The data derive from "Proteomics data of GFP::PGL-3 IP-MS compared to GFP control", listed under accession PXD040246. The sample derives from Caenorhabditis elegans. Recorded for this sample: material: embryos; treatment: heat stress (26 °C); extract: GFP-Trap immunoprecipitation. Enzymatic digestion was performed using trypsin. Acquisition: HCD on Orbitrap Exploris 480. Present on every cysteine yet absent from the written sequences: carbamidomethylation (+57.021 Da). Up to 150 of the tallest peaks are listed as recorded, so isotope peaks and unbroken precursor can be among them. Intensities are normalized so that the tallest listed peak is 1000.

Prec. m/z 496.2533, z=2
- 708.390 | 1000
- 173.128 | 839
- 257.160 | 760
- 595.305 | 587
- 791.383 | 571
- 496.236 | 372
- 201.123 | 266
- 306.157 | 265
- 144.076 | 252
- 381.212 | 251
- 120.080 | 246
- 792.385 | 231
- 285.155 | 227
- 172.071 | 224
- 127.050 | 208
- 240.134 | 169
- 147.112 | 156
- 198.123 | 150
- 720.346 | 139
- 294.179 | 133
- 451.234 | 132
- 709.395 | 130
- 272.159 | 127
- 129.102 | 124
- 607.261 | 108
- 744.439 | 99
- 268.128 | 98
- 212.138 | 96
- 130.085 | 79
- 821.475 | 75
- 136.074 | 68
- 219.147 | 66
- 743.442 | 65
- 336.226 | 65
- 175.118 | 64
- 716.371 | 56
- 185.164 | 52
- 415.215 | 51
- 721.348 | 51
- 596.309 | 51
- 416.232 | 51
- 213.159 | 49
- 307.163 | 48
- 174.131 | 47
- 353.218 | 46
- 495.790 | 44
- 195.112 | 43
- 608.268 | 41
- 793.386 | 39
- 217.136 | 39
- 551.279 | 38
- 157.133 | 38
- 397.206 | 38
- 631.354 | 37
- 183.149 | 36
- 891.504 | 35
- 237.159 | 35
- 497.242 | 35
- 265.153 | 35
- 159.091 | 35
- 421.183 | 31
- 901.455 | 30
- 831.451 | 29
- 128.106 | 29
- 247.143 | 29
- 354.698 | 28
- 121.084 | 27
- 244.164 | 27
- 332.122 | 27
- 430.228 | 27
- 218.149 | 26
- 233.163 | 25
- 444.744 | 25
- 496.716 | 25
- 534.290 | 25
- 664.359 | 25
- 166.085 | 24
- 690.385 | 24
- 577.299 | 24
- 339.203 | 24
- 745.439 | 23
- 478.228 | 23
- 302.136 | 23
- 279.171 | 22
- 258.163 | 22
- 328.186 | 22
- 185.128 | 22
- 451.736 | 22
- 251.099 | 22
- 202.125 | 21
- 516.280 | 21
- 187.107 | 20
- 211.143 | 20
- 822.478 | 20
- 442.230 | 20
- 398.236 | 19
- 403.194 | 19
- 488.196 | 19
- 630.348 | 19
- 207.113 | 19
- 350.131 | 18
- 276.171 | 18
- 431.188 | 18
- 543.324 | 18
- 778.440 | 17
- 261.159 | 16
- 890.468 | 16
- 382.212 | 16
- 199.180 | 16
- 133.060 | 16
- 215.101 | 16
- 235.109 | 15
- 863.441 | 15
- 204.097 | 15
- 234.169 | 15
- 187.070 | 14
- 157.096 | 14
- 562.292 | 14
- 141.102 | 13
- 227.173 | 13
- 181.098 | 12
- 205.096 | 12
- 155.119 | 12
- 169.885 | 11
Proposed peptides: {"TVALWDMR": "very high, 99%"}
Theoretical neutral mass: 990.4957 Da
Mass error: -3.7 ppm
Precursor neutral mass: 990.492 Da
Fragment matches: immonium W at 159.091 | a2+ at 173.128 | a2+ 13C at 174.131 | y1+ at 175.118 | b2+ at 201.123 | b2+ 13C at 202.125 | a3+ at 244.164 | b3+ at 272.159 | y2+ at 306.157 | y2+ 13C at 307.163 | y3+ at 421.183 | y4+ at 607.261 | y4+ 13C at 608.268 | y5+ at 720.346 | y5+ 13C at 721.348 | y6+ at 791.383 | y6+ 13C at 792.385 | y6+ 13C2 at 793.386